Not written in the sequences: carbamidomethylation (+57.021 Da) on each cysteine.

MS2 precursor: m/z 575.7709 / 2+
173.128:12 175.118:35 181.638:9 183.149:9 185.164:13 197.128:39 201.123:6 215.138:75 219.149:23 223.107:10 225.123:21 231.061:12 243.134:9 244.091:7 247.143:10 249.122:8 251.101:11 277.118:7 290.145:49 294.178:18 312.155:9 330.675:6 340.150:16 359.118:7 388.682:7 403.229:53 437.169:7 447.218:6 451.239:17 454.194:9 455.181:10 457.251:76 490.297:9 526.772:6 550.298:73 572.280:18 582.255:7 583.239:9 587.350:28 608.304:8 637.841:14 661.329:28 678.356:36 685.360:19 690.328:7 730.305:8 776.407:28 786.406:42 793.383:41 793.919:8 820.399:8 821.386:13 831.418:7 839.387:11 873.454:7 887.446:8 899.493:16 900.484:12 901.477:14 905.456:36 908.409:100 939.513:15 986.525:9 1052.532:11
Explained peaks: 175.118: y1, 290.145: y2, 403.229: y3, 550.298: y4, 678.356: y5, 793.383: y6, 908.409: y7, 243.134: b2, 661.329: y5-NH3, 330.675: y5-H2O++, 388.682: y6-NH3++, 225.123: b2-H2O, 340.150: b3-H2O, 455.181: b4-H2O, 583.239: b5-H2O, 730.305: b6-H2O, 215.138: a2, 231.061: int. DD, 244.091: int. DQ, 359.118: int. DDQ
Best match: ELDDQFIDR (0.99)
PTMs: none; Molecular formula: C49H75N13O19; Monoisotopic mass: 1149.5302 Da; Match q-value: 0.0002; Species: Saccharomyces cerevisiae; Neutral mass: 1149.527 Da

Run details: This sample is of Saccharomyces cerevisiae origin. The sample: strain: BY4741; material: isolated vacuoles; genotype: vps35 deletion; time: stationary phase. Proteins were proteolysed with trypsin. Spectra were acquired by HCD fragmentation; the instrument was Orbitrap Eclipse.